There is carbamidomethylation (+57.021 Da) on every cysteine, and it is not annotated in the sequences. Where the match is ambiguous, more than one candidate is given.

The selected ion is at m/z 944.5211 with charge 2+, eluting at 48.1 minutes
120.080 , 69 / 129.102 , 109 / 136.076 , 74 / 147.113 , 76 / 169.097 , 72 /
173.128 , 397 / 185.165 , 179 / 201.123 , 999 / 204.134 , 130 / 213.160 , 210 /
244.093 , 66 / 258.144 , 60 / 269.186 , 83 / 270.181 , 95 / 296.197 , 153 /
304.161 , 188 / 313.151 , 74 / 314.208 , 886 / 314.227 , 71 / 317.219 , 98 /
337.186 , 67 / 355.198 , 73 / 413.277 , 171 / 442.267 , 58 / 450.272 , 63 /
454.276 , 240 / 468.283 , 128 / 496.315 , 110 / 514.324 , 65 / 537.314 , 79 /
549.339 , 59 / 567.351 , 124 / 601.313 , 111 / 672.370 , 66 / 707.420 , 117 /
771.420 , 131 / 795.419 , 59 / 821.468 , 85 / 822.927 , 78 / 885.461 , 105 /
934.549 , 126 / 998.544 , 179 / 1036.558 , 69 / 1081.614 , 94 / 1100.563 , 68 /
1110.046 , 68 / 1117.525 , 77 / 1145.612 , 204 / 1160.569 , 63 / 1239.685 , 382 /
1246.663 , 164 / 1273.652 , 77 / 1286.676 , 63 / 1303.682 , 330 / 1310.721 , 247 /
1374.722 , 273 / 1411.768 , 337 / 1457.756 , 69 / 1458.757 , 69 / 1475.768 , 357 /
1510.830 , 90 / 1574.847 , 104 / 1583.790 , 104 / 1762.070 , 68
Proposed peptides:
1. TVIVTAGTFLNGLM(ox)HIGK - firm, 99%
Modifications: oxidation on M14 | Elemental formula: C85H142N22O24S | Calculated mass: 1887.0288 Da | Explained intensity: 79% | Cleavages seen: 15 of 17 | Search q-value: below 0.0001 | From protein: tRNA uridine 5-carboxymethylaminomethyl modification enzyme MnmG (mnmG, A0AAD1BII5) | Organism: Prevotella intermedia
Assigned peaks: 120.080 = immonium F | 129.102 = y1-H2O | 147.113 = y1 | 173.128 = a2 | 185.165 = VI-CO internal | 201.123 = b2 | 204.134 = y2 | 213.160 = VI internal | 296.197 = b3-H2O | 314.208 = b3 | 317.219 = y3 | 413.277 = b4 | 454.276 = y4 | 496.315 = b5-H2O | 514.324 = b5 | 537.314 = y5-CH4SO | 567.351 = b6-H2O | 601.313 = y5 | 707.420 = y7-CH4SO | 771.420 = y7 | 821.468 = y8-CH4SO | 885.461 = y8 | 934.549 = y9-CH4SO | 998.544 = y9 | 1081.614 = y10-CH4SO | 1145.612 = y10 | 1239.685 = y12-CH4SO | 1246.663 = y11 | 1303.682 = y12 | 1310.721 = y13-CH4SO | 1374.722 = y13 | 1411.768 = y14-CH4SO | 1457.756 = y14-H2O | 1458.757 = y14-H2O isotope | 1475.768 = y14 | 1510.830 = y15-CH4SO | 1574.847 = y15

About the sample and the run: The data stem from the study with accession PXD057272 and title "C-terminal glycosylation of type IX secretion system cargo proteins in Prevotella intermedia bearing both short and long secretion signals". The sample comes from Prevotella intermedia ATCC 25611 = DSM 20706. Conditions of this sample: strain: ATCC 25611; medium: brain-heart infusion and tryptic soy broth with hemin, vitamin K and cysteine; time: 24 h growth. Digestion of the proteins employed trypsin. Data acquired on Orbitrap Fusion Lumos.